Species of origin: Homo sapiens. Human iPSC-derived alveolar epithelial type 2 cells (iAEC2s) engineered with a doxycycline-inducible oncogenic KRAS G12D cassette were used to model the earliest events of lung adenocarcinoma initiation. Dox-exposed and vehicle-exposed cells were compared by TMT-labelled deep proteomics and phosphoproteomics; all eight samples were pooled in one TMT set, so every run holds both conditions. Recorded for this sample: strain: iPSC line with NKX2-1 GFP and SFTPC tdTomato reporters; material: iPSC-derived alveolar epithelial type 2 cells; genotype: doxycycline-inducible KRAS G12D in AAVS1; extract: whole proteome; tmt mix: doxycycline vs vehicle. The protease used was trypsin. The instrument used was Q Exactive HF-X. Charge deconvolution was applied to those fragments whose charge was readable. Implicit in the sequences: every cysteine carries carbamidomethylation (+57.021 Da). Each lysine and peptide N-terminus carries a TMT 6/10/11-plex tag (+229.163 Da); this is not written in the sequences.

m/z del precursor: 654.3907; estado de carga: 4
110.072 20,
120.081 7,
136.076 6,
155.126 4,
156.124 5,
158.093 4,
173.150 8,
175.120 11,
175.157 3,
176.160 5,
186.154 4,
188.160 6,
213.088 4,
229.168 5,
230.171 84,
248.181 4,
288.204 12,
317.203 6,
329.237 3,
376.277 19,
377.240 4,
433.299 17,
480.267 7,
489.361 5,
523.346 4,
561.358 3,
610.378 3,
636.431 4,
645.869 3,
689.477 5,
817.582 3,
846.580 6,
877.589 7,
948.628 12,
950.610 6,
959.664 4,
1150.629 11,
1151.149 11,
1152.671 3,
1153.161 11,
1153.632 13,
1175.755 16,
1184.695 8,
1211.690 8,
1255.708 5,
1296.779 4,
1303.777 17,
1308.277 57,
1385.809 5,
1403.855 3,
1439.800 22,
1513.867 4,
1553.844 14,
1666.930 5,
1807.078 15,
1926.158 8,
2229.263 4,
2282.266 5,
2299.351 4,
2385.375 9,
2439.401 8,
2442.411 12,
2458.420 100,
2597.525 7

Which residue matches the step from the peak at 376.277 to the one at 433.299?
The gap is 57.022, which matches glycine (G), residue mass 57.021.

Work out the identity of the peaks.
{"136.076": "imm(Y)", "230.171": "tag ion", "317.203": "b1", "376.277": "y1", "433.299": "y2", "480.267": "b2", "877.589": "y4", "948.628": "y5", "950.610": "b4", "1175.755": "y7", "1211.690": "b6", "1403.855": "y9", "1439.800": "b8", "1553.844": "b9", "1666.930": "b10"}

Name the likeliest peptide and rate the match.
SYIKTCLDNLASKGK - 0.99

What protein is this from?
Ras GTPase-activating-like protein IQGAP1 (IQGAP1, P46940), residues 1529 to 1543.

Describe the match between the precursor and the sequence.
By calculation the m/z is 654.3907, which means an error of +0.1 ppm.